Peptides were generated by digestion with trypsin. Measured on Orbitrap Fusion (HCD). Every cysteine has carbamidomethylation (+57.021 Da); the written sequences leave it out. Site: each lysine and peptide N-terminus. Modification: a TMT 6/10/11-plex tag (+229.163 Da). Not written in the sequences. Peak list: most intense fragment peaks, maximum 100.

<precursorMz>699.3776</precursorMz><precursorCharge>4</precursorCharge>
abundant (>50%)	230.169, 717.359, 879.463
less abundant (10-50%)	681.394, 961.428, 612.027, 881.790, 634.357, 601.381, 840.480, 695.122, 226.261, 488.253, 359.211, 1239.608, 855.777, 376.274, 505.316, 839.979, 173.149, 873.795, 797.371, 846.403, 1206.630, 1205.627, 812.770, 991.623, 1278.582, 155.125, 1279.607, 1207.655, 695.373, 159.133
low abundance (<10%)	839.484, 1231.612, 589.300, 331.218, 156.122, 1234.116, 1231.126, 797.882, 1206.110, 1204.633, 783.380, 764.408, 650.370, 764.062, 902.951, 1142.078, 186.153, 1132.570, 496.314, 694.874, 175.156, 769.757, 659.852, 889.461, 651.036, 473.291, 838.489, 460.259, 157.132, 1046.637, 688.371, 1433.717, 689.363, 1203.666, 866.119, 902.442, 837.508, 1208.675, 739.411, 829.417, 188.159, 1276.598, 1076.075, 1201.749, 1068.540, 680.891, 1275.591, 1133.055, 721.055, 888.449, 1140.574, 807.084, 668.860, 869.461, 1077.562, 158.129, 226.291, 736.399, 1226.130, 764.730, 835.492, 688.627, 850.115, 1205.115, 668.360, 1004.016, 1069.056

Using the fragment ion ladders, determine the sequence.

Since the precursor at m/z 699.3776 has charge 4+, its neutral mass is 2793.481 Da.

y series, reading in from the C-terminus, initial value water plus a proton (19.018):
y1 376.274: +357.256 = K(+229.16)
y2 505.316: +129.042 = E
y3 634.357: +129.041 = E
y4 991.623: +357.266 = K(+229.16)
y6 1201.749: +210.126 = a gap that may be L/I + P (this step gives no order)
What remains between the final y ion and the whole peptide (MH+)? 1592.74 = a gap that this step does not resolve

Start at 1.007 (a proton) and follow the b series from the N-terminus:
b1 359.211: +358.204 = E with the terminal +229.16
b2 488.253: +129.042 = E
b3 589.300: +101.047 = T
b4 717.359: +128.059 = Q
b5 846.403: +129.044 = E
b6 961.428: +115.025 = D
b8 1433.717: +472.289 = a gap that may be D + K(+229.16) (this step gives no order)

Between the cleavages of b 1433.717 and y 1201.749, by the precursor mass: 160.03 = C(+57.02)

Partial sequence: EETQED{472.289}C{210.126}KEEK.

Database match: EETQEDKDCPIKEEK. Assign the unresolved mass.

K[TMT6plex]D weighs 472.285, for the gap of 472.289.
PI weighs 210.137, for the gap of 210.126.
Total: 2793.488 Da calculated, 2793.481 Da from the precursor.

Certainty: high, 99%
Peak assignments: {"y1": 376.274, "y2": 505.316, "y3": 634.357, "y4": 991.623, "y4(2+)": 496.314, "y6": 1201.749, "y6(2+)": 601.381, "y7(2+)": 681.394, "y9(3+)": 612.027, "y10(3+)": 650.370, "y13(3+)": 769.757, "y14(3+)": 812.770, "b1": 359.211, "b2": 488.253, "b3": 589.300, "b4": 717.359, "b5": 846.403, "b6": 961.428, "b7(2+)": 659.852, "b8": 1433.717, "b9(2+)": 797.371, "b11(2+)": 902.442, "b12(3+)": 721.055, "b13(3+)": 764.062, "b14(3+)": 807.084, "a1": 331.218, "a2": 460.259, "a4": 689.363, "parent-H2O(4+)": 694.874, "parent-NH3(4+)": 695.122, "whole tag": 230.169, "parent-NH3(4+) M+1": 695.373, "b11(2+) M+1": 902.951}